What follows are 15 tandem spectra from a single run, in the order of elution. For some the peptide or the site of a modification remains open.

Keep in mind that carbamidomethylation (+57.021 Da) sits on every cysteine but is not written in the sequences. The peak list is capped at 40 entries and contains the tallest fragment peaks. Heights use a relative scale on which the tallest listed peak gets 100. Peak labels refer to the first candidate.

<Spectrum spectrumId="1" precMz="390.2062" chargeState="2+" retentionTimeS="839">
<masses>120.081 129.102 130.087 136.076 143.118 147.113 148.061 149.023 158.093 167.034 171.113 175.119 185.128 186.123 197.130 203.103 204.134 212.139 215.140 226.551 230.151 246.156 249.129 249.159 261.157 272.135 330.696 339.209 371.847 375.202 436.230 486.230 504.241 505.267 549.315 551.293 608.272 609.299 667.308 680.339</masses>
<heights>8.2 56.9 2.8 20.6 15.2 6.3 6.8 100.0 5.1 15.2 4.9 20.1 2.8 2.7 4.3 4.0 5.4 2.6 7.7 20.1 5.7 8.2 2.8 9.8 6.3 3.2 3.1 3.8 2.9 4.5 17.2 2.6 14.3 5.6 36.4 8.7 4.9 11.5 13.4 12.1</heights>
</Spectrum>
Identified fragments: 147.113 (y1), 204.134 (y2), 261.157 (y3), 609.299 (y7), 680.339 (y8), 171.113 (b2), 129.102 (y1-H2O), 130.087 (y1-NH3), 186.123 (y2-H2O), 143.118 (a2), 120.081 (F immonium)
Likeliest peptide: VAGSGFGGK
Probability: 85%
Alternatives: none found
Theoretical neutral mass: 778.3974 Da | Error: +0.6 ppm | Stretches of unproven order: G3-F6

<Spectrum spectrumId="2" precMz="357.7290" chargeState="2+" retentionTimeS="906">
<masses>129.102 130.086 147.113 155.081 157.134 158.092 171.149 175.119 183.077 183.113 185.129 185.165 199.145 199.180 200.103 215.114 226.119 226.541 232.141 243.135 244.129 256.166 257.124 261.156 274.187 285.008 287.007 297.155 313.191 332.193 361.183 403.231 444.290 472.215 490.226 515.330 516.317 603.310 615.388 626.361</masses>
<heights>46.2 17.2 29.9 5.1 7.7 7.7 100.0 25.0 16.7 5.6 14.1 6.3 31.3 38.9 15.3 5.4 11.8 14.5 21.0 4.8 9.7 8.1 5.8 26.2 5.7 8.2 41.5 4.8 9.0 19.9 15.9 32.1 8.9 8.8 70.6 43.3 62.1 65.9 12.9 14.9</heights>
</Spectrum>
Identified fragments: 147.113 (y1), 261.156 (y2), 332.193 (y3), 403.231 (y4), 516.317 (y5), 615.388 (y6), 199.145 (b2), 129.102 (y1-H2O), 130.086 (y1-NH3), 244.129 (y2-NH3), 171.149 (a2), 256.166 (internal IAA), 257.124 (internal AAN)
Likeliest peptide: VVIAANK
Probability: 95%
Alternatives: none found
Theoretical neutral mass: 713.4436 Da | Error: -0.2 ppm | Stretches of unproven order: none

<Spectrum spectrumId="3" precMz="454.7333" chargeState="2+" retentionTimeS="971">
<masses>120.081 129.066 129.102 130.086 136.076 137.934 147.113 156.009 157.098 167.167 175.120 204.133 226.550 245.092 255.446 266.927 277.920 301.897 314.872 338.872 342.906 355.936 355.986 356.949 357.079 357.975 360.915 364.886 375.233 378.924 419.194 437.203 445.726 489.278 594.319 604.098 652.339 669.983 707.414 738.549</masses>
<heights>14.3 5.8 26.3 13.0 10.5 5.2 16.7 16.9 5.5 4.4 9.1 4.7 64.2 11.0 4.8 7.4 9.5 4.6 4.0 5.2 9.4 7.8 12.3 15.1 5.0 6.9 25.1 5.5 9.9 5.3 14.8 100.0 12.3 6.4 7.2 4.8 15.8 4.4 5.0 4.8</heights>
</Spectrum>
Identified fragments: 175.120 (y1), 375.233 (y3), 489.278 (y4), 652.339 (y5), 445.726 (p-H2O²⁺), 136.076 (Y immonium)
Likeliest peptide: QQYNSLR
Probability: 80%
Alternatives: none found

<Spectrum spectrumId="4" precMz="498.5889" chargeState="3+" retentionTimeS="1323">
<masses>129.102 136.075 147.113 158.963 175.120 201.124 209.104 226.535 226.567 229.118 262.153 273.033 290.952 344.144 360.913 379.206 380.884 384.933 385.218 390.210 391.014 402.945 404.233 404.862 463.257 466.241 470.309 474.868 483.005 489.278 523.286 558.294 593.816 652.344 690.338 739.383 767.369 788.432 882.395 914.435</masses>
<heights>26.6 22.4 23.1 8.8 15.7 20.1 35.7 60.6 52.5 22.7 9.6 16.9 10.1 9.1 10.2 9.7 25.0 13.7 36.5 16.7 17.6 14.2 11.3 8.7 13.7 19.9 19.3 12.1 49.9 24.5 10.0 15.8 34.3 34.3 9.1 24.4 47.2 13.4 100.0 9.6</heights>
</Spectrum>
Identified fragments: nothing assigned
Likeliest peptide: no reliable match
A peptide near this m/z would explain some peaks: IDDYVQSR, 2+, precursor 498.24. Ions: 175.120 (y1), 229.118 (b2), 262.153 (y2), 344.144 (b3), 390.210 (y3), 489.278 (y4), 652.344 (y5), 767.369 (y6), 882.395 (y7)

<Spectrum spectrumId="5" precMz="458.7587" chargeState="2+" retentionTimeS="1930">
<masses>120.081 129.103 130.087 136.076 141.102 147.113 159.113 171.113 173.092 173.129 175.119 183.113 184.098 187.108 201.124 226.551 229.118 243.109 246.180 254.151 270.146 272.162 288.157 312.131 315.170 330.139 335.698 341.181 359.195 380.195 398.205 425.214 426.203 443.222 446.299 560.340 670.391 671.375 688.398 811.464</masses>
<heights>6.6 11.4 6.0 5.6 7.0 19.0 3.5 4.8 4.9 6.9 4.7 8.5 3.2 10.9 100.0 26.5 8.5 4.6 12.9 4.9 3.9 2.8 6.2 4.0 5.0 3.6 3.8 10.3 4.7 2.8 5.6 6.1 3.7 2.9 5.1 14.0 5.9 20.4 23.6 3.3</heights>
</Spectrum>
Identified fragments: 147.113 (y1), 246.180 (y2), 446.299 (y4), 560.340 (y5), 688.398 (y6), 229.118 (b2), 129.103 (y1-H2O), 130.087 (y1-NH3), 272.162 (y5-NH3²⁺), 670.391 (y6-H2O), 671.375 (y6-NH3), 335.698 (y6-H2O²⁺), 201.124 (a2), 243.109 (internal QN), 312.131 (internal QNS-H2O), 330.139 (internal QNS), 443.222 (internal LQNS)
Likeliest peptide: DLQNSIVK
Probability: 90%
Alternatives: none found
Theoretical neutral mass: 915.5025 Da | Error: +0.3 ppm | Stretches of unproven order: D1-L2, S5-I6

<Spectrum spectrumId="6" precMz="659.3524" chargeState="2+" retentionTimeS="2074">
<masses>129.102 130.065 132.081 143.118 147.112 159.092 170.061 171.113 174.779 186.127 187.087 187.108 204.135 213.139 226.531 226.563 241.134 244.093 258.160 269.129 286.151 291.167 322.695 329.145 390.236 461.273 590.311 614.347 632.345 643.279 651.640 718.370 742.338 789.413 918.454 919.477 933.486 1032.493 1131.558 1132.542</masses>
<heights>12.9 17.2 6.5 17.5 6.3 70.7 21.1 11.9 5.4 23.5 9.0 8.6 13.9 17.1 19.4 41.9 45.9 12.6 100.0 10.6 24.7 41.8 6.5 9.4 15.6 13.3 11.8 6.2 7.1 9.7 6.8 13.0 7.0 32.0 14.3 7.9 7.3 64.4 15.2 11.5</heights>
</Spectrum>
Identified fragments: nothing assigned
Likeliest peptide: no confident match
A peptide near this m/z would explain some peaks: WVNEAQEAVSGK, 2+, precursor 659.33. Ions: 147.112 (y1), 204.135 (y2), 291.167 (y3), 390.236 (y4), 461.273 (y5), 590.311 (y6), 718.370 (y7), 789.413 (y8), 918.454 (y9), 1032.493 (y10), 1131.558 (y11)

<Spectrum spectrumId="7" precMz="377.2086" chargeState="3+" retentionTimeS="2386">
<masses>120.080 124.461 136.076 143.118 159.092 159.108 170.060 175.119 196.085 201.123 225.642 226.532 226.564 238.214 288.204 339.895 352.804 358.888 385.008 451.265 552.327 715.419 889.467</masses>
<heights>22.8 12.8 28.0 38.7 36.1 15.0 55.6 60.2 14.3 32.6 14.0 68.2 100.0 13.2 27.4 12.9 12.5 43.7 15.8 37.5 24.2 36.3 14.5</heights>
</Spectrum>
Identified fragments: nothing assigned
Likeliest peptide: no reliable match

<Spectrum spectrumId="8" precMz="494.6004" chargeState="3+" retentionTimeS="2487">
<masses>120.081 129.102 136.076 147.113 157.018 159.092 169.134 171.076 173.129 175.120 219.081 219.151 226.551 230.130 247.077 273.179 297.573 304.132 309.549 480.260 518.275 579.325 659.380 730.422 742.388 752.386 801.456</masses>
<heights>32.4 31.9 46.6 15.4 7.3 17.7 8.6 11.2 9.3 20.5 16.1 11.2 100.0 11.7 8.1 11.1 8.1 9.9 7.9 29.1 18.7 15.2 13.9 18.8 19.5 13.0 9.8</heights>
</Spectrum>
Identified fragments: 175.120 (y1), 480.260 (y4), 752.386 (y7), 518.275 (y10²⁺), 730.422 (b7), 219.151 (a2), 120.081 (F immonium)
Likeliest peptide: FVSIPSVSNAPAHR
Probability: 60%
Alternatives: none found

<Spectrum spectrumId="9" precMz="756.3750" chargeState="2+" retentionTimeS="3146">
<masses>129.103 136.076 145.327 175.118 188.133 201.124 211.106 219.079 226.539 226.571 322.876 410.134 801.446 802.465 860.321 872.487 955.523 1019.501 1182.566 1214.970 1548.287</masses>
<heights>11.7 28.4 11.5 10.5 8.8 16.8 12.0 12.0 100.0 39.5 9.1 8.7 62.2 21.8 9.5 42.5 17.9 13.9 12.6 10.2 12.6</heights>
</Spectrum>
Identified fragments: nothing assigned
Likeliest peptide: unassigned

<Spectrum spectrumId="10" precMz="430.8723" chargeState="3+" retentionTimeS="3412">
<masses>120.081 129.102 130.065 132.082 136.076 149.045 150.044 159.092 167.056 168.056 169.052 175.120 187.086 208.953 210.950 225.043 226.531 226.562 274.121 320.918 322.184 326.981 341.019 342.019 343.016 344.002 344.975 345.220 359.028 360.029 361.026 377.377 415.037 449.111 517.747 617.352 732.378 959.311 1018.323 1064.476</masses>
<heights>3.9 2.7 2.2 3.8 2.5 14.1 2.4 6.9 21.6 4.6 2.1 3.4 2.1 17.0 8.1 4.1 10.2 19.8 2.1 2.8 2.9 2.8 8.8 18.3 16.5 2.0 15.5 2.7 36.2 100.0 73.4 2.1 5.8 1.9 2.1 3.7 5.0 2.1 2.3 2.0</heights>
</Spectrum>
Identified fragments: 175.120 (y1), 617.352 (y4), 732.378 (y5), 159.092 (W immonium)
Likeliest peptide: AWDWDKQWR
Probability: 55%
Alternatives: none found

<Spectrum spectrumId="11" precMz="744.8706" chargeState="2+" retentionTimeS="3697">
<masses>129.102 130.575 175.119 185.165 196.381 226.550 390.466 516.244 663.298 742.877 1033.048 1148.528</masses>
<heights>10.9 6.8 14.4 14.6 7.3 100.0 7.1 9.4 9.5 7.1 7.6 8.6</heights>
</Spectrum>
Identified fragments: 175.119 (y1), 516.244 (y4), 663.298 (y5), 1148.528 (y9), 185.165 (a2)
Likeliest peptide: VLQDELQFPEDR
Probability: 90%
Alternatives: none found
Theoretical neutral mass: 1487.7256 Da | Error: +0.7 ppm | Stretches of unproven order: V1-Q3, D4-Q7, P9-D11

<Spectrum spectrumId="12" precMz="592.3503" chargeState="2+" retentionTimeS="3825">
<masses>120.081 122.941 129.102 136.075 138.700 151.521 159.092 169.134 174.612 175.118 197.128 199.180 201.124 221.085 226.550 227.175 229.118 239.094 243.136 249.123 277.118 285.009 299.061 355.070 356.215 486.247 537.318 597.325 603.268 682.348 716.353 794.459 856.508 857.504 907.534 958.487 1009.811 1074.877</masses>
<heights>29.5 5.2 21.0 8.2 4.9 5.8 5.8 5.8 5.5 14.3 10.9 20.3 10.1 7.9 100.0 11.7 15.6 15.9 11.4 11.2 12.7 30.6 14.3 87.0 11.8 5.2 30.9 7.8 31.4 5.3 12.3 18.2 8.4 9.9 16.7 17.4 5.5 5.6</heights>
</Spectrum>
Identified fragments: nothing assigned
Likeliest peptide: unassigned

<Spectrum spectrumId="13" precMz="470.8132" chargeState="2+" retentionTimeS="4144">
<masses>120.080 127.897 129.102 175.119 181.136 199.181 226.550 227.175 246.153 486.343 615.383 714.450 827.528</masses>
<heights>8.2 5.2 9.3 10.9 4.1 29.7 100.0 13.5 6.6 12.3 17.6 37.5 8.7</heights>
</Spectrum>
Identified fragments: 175.119 (y1), 486.343 (y4), 615.383 (y5), 714.450 (y6), 827.528 (y7), 227.175 (b2), 199.181 (a2)
Likeliest peptide: LLVEVLVR
Probability: 95%
Alternatives: none found
Theoretical neutral mass: 939.6117 Da | Error: +0.2 ppm | Stretches of unproven order: V5-V7

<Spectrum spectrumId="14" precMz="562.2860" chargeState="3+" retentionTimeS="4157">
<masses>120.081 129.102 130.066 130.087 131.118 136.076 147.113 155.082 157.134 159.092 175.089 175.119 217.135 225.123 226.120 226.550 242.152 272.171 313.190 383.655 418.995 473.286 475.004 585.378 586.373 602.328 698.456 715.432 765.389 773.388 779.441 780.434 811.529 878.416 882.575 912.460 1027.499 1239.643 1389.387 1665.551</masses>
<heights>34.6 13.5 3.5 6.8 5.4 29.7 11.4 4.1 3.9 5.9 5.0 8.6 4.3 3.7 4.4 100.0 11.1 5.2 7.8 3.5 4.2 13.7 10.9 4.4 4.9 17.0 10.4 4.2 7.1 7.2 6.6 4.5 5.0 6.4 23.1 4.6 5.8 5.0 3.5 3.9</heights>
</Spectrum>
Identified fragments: 175.119 (y1), 473.286 (y4), 602.328 (y5), 765.389 (y6), 912.460 (y7), 1027.499 (y8), 1239.643 (y10), 773.388 (b7), 175.089 (a2), 120.081 (F immonium), 136.076 (Y immonium)
Likeliest peptide: MADKLVDFYEANLR
Probability: 95%
Alternatives: none found
Theoretical neutral mass: 1683.8290 Da | Error: +4.2 ppm | Stretches of unproven order: M1-K4, L5-V6, A11-L13

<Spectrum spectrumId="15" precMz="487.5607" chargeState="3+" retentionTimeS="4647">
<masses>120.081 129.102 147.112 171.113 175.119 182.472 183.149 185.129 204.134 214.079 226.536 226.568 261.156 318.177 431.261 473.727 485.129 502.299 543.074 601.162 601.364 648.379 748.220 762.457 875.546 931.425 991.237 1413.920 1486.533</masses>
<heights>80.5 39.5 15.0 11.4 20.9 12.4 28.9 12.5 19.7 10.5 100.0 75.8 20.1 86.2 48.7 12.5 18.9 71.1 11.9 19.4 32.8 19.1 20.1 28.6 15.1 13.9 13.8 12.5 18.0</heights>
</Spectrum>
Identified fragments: nothing assigned
Likeliest peptide: no reliable match

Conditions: The sample comes from Fomitopsis pinicola. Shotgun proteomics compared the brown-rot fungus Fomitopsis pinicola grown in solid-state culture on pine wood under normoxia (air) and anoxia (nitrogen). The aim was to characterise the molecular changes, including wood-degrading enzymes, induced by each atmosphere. Proteins run briefly into SDS-PAGE, excised as a single band, trypsin digested; peptides analysed by LC-MS/MS on an Orbitrap (Q-Exactive HF / Exploris 480). Proteolysis was carried out with trypsin. Instrument = Orbitrap Exploris 480.